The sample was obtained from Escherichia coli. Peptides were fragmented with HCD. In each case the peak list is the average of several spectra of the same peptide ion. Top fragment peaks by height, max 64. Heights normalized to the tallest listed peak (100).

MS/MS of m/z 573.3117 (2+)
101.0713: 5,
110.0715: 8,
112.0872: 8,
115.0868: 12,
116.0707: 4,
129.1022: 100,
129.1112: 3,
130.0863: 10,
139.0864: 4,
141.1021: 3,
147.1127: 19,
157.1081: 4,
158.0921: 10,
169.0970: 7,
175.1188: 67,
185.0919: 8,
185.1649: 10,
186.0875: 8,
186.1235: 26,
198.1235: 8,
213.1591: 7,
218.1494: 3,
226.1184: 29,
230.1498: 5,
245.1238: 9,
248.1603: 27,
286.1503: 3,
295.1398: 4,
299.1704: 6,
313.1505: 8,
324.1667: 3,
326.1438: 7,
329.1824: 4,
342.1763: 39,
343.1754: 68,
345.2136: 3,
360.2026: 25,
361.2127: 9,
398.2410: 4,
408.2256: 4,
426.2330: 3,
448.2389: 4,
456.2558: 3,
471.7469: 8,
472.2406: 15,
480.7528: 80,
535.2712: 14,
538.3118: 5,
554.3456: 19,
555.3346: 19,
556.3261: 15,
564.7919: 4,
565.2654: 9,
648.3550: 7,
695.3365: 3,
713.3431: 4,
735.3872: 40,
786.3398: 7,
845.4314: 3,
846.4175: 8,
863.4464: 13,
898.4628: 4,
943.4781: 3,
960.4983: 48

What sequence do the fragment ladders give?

Precursor m/z 573.3117, charge 2+, neutral mass 1144.609 Da.

From the C-terminus, the y series, with water plus one proton (19.018) as its origin:
y1 147.1127: +128.0949 = K
y2 248.1603: +101.0476 = T
y4 448.2389: +200.0786 = a gap that could be A + E, or C + P
y5 535.2712: +87.0323 = S
y6 648.3550: +113.0838 = L/I
y7 735.3872: +87.0322 = S
y8 863.4464: +128.0592 = Q
y9 960.4983: +97.0519 = P
Remainder from the last y ion to MH+: 185.12 = a gap that could be G + K

b ladder, read from the N-terminal end, beginning with a proton (1.007):
b2 186.1235: +185.1162 = a gap that could be G + K
b? 898.4628: +712.3393 = unidentified residues
Interval from the last b ion to the full peptide (MH+ less H2O): 229.14 = a gap that could be K + T

So far the sequence reads [gap 185.1162]PQSLS[gap 200.0786]TK, with masses in place of the unread parts. Mass does not tell L from I, so L stands for either.

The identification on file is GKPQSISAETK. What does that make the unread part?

GK accounts for the 185.1162 gap (calc. 185.116).
AE accounts for the 200.0786 gap (calc. 200.080).
Total: 1144.609 Da calculated, 1144.609 Da from the precursor.

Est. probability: 99%
Ions assigned: imm(Q) (101.0713) | y1-H2O (129.1022) | y1-NH3 (130.0863) | y1 (147.1127) | b2-NH3 (169.0970) | b2 (186.1235) | y2-H2O (230.1498) | y2 (248.1603) | int PQS-H2O (295.1398) | int PQS (313.1505) | int QSI (329.1824) | int PQSI (426.2330) | y4 (448.2389) | y9-H2O++ (471.7469) | y9-NH3++ (472.2406) | y9++ (480.7528) | y5 (535.2712) | precursor-NH3++ (564.7919) | y6 (648.3550) | y7 (735.3872) | y8-H2O (845.4314) | y8-NH3 (846.4175) | y8 (863.4464) | b9 (898.4628) | y9-NH3 (943.4781) | y9 (960.4983)